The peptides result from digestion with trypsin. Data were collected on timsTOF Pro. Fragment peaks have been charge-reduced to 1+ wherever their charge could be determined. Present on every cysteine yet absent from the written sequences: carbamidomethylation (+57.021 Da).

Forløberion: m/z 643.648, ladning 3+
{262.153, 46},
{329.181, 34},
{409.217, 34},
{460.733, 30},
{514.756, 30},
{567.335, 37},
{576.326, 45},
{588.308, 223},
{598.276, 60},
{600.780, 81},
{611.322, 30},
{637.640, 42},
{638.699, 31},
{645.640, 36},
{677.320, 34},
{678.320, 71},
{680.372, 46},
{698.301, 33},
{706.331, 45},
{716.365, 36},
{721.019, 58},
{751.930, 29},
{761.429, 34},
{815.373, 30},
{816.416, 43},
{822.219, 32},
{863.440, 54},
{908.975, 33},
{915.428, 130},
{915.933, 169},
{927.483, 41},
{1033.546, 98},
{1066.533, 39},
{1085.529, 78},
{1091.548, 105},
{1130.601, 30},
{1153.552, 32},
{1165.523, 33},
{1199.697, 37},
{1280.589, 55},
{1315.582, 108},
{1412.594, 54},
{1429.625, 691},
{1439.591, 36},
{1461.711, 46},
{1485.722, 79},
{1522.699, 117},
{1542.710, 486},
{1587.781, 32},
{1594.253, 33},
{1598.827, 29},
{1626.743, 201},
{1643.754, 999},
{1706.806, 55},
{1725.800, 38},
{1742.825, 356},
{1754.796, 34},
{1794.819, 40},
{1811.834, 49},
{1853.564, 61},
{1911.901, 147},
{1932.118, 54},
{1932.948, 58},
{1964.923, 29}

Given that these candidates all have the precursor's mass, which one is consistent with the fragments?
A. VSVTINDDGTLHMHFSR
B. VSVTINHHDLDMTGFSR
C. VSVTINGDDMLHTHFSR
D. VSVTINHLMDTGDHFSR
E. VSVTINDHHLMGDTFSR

Option A. For the b and y ions, the match counts are 13 for A, 9 for B, 10 for C, 9 for D and 10 for E.

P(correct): 99%
Peak labels: 1643.754 -> y14, 1429.625 -> y12, 1542.710 -> y13, 1742.825 -> y15, 1626.743 -> y14-NH3, 915.933 -> y16++ isotope, 915.428 -> y16++, 1315.582 -> y11, 600.780 -> y10++, 1085.529 -> y9, 1412.594 -> y12-NH3, 1811.834 -> y16-H2O, 262.153 -> y2, 637.640 -> precursor-H2O+++, 1725.800 -> y15-NH3, 677.320 -> y5, 329.181 -> int. TIN, 409.217 -> y3, 1754.796 -> b16, 514.756 -> y8++